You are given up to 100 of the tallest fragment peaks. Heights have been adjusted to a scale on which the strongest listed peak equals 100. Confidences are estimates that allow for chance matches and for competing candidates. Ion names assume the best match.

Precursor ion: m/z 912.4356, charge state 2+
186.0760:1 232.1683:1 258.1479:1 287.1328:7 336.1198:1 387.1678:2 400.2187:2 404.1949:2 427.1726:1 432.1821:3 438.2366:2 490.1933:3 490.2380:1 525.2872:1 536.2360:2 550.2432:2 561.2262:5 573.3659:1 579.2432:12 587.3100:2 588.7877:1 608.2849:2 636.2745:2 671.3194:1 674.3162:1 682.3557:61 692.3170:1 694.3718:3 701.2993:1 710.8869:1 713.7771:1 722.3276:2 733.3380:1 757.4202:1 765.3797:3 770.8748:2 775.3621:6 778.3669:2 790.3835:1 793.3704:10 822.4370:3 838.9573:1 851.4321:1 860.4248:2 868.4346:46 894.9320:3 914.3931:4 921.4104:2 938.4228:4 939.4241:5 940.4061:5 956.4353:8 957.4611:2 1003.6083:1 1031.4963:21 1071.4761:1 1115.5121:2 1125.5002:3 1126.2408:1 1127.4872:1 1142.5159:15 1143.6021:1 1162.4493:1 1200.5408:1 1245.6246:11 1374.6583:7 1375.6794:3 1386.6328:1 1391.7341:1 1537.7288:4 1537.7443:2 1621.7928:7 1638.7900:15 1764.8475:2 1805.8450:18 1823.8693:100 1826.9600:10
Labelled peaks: 438.2366 = y3, 682.3557 = y5, 868.4346 = y6, 1031.4963 = y7, 1245.6246 = y8, 1374.6583 = y9, 1537.7288 = y10, 1638.7900 = y11, 287.1328 = b3, 579.2432 = b5, 793.3704 = b6, 956.4353 = b7, 1142.5159 = b8, 1386.6328 = b10, 775.3621 = b11^2, 258.1479 = y2-NH3, 432.1821 = b4-H2O, 561.2262 = b5-H2O, 938.4228 = b7-H2O, 939.4241 = b7-NH3, 1125.5002 = b8-NH3, 765.3797 = a6, 1823.8693 = parent
Leading candidate: ANTYEK[hydroxyisobutyryl]YWPFYQK [0.90]
Mods: hydroxyisobutyrylation on K6
Calculated monoisotopic mass: 1822.8566 Da
Error: +0.0 ppm
Intensity explained: 74%
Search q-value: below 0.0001
Observed mass: 1822.857 Da
Order not shown by the fragments: A1-N2, P9-F10, Q12-K13

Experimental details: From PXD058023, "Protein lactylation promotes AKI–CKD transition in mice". Source species: Mus musculus. Recorded for this sample: material: kidney. enzyme=trypsin. The data come from timsTOF Pro. The software merged each recognised isotope cluster into one peak at charge 1.